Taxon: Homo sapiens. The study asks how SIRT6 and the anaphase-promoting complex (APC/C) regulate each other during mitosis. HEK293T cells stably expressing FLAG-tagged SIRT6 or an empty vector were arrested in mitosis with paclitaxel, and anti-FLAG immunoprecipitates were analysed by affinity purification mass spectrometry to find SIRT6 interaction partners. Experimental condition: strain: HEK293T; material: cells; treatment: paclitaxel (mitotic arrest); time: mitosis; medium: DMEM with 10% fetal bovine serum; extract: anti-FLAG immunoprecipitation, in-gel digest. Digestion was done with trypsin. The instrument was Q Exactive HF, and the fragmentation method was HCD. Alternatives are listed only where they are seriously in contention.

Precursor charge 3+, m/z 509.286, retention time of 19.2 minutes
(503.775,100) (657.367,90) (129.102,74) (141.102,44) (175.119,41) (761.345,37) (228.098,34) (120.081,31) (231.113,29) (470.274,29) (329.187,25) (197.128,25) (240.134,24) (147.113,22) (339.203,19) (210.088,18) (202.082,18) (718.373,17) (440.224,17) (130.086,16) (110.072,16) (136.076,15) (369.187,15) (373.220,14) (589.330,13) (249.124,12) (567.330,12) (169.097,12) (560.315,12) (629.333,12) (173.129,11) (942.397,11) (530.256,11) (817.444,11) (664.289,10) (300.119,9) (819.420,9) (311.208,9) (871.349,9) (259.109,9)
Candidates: {"KPAAVLK(cam)PSDWEK": "very weak, 25%", "(cam)-KPAAVLKPSDWEK": "very weak, 5%", "K(cam)PAAVLKPSDWEK": "very weak, 5%"}
Localization is not certain.
Observed mass: 1524.836 Da
Ion assignments under the best match:
ion	m/z
y1-H2O	129.102
y1-NH3	130.086
y1	147.113
y5	664.289
y6	761.345